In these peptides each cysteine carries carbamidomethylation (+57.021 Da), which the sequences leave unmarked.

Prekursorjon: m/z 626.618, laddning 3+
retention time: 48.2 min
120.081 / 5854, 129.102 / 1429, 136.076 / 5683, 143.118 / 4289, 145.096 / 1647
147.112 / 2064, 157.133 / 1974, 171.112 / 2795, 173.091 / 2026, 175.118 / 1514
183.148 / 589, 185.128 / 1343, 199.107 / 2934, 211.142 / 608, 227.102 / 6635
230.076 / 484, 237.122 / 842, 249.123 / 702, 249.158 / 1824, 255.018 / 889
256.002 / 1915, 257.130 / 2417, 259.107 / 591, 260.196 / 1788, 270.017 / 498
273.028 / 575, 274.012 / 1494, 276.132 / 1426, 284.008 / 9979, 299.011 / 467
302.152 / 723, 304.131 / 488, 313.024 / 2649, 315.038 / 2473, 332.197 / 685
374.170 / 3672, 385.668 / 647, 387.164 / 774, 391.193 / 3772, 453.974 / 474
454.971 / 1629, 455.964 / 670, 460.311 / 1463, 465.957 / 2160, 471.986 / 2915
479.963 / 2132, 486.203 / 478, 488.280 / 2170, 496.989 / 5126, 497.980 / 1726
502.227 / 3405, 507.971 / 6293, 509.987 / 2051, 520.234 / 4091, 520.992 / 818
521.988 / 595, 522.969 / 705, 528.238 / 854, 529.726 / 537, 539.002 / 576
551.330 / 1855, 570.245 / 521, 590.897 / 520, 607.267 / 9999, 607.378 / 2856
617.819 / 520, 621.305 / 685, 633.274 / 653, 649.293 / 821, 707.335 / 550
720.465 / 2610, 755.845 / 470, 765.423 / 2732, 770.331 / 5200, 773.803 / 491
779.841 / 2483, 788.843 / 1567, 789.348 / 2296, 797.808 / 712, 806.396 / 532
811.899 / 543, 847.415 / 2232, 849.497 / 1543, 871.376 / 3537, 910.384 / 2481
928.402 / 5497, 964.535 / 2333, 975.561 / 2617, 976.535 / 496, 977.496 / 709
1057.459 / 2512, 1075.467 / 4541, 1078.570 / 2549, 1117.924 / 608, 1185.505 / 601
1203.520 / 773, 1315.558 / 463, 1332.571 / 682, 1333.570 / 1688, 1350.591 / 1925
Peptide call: GLMPEFQFGTYSESER
Confidence: 0.99
PTMs: none
Calculated mass: 1876.8302 Da
Cleavages seen: 12 of 15
Species: Homo sapiens
Observed mass: 1876.832 Da
Order not shown by the fragments: G1-L2, P4-E5, S14-E15
Ions assigned: y1+ (175.118), y3+ (391.193), y4+ (520.234), y5+ (607.267), y6+ (770.331), y6++ (385.668), y7+ (871.376), y8+ (928.402), y9+ (1075.467), y10+ (1203.520), y11+ (1350.591), y13++ (788.843), b2+ (171.112), b3+ (302.152), y3-NH3+ (374.170), y4-H2O+ (502.227), y8-H2O+ (910.384), y9-H2O+ (1057.459), y9-NH3++ (529.726), y10-H2O+ (1185.505), y11-H2O+ (1332.571), y11-NH3+ (1333.570), y13-H2O++ (779.841), a2+ (143.118), internal PE-CO (199.107), internal PE (227.102), internal FQ (276.132), internal PEFQF (649.293), imm(F) (120.081), imm(Y) (136.076), y13++ isotope (789.348)

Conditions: Species of origin: Homo sapiens. The digest was prepared with trypsin. Note that fragmentation was by HCD.